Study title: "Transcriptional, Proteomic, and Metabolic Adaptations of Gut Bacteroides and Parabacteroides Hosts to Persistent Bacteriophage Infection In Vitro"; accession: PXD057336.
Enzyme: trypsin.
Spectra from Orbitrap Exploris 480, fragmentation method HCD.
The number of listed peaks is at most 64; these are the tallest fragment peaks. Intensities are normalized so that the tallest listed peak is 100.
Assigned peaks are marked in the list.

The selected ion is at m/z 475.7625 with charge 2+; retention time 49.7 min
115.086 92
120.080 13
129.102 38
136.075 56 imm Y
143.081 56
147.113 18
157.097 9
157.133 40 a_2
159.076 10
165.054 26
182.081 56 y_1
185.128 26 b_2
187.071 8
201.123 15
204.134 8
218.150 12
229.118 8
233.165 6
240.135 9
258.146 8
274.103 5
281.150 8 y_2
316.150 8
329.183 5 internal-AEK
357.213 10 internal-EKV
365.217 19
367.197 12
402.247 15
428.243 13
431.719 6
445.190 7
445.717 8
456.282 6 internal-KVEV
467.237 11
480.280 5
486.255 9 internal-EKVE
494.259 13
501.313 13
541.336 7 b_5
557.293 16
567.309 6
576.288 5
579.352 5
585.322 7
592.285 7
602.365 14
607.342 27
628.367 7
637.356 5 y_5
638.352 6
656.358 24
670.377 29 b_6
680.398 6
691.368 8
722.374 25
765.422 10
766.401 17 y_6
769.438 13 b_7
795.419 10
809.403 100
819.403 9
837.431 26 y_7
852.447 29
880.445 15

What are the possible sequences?
IAEKVEVY, probability 0.99
Looks chimeric with: VGDTVLYGK (2+, m/z 476.26): y_1 147.113; b_2 157.097; y_2 204.134; y_3 367.197; y_4 480.280; y_5 579.352; b_6 585.322; y_6 680.398; y_7 795.419; y_8 852.447